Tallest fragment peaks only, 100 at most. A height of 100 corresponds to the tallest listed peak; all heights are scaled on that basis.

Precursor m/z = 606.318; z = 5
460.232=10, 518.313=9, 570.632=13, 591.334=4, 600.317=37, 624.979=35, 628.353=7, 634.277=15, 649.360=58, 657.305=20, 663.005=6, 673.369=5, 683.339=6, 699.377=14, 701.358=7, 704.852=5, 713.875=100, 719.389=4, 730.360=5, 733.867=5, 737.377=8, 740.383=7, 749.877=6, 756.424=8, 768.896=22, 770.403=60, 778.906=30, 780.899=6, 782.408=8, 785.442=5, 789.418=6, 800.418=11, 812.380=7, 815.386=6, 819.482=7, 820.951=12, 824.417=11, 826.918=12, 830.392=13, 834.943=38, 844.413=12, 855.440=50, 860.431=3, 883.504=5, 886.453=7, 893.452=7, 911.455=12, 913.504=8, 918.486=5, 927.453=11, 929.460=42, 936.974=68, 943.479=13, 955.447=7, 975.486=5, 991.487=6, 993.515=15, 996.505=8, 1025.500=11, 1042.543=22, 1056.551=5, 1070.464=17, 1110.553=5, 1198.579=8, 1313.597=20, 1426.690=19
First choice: VGGKLEDTELIYGILIDKDMSHPQMPK
Conf.: 99%
Alternative assignments: nothing close
Modifications: none; Matched intensity: 45%; Backbone bonds with an ion: 15 of 26; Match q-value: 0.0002; Neutral mass: 3026.554 Da; Order not shown by the fragments: V1-D7, P23-K27
Ions assigned: 570.632 y15^3, 600.317 y5, 624.979 y16^3, 657.305 y11^2, 699.377 b7, 704.852 y12-18^2, 737.377 y6, 782.408 b8-18, 800.418 b8, 824.417 y7, 826.918 y14^2, 855.440 y15^2, 911.455 b9-18, 929.460 b9, 936.974 y16^2, 955.447 y8, 993.515 y17^2, 1025.500 b10-17, 1042.543 b10, 1070.464 y9, 1198.579 y10, 1313.597 y11, 1426.690 y12

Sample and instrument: Sample origin: Arabidopsis thaliana. Sample details: material: rosette leaf, StrepTactin affinity eluate. Enzyme: trypsin. The instrument was Q Exactive.